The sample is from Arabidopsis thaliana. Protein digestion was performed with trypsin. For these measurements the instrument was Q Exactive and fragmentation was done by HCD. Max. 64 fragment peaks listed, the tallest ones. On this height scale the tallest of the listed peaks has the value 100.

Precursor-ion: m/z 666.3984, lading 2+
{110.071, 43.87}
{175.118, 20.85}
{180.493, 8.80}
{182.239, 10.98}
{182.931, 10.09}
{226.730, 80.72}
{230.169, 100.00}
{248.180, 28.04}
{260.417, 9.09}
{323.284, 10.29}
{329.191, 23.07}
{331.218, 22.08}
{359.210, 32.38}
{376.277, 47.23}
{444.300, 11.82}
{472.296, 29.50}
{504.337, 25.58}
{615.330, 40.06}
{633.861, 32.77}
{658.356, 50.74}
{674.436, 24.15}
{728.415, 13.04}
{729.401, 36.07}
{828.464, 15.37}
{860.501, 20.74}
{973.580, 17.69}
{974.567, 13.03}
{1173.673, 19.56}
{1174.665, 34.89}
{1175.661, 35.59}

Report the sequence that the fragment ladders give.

Precursor m/z 666.3984 at 2+ works out to 1330.782 Da neutral mass.

In the y series, reading runs from the C-terminus and begins at water plus a proton (19.018):
y1 376.277: +357.259 = K(+229.16)
y2 504.337: +128.060 = Q
y4 674.436: +170.099 = a gap (could be A + V, or G + L/I, in either order)
y(n) 860.501: +186.065 = a gap (could be W, or A + D, or E + G, in either order)
y(n) 973.580: +113.079 = L/I
From the last y ion to the intact peptide (MH+): 358.21 = E with the terminal +229.16

b-ion series, N-terminus onward, starting at 1.007 (a proton):
b1 359.210: +358.203 = E with the terminal +229.16
b2 472.296: +113.086 = L/I
b(n) 658.356: +186.060 = a gap (could be W, or A + D, or E + G, in either order)
b(n) 729.401: +71.045 = A
b(n) 828.464: +99.063 = V
From the final b ion to the full peptide (MH+, water subtracted): 485.31 = a gap (could be K(+229.16) + Q, in either order)

Putting the steps together: (+229.16)-EL(186.060 Da)AVQK(+229.16). This is not a full sequence. Mass does not tell L from I, so L stands for either.

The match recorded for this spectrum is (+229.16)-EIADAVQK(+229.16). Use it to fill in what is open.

186.060: AD, 186.064 by calculation
The peptide's calculated mass is 1330.786 Da.

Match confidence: 0.99
Ions assigned:
  376.277 y1 +K(+229.16)
  504.337 y2 +Q
  674.436 y4 +AV
  860.501 y6 +AD
  973.580 y7 +I
  359.210 b1 +(+229.16)-E
  472.296 b2 +I
  658.356 b4 +AD
  729.401 b5 +A
  828.464 b6 +V
  331.218 a1
  444.300 a2
  230.169 intact tag
  974.567 y7 13C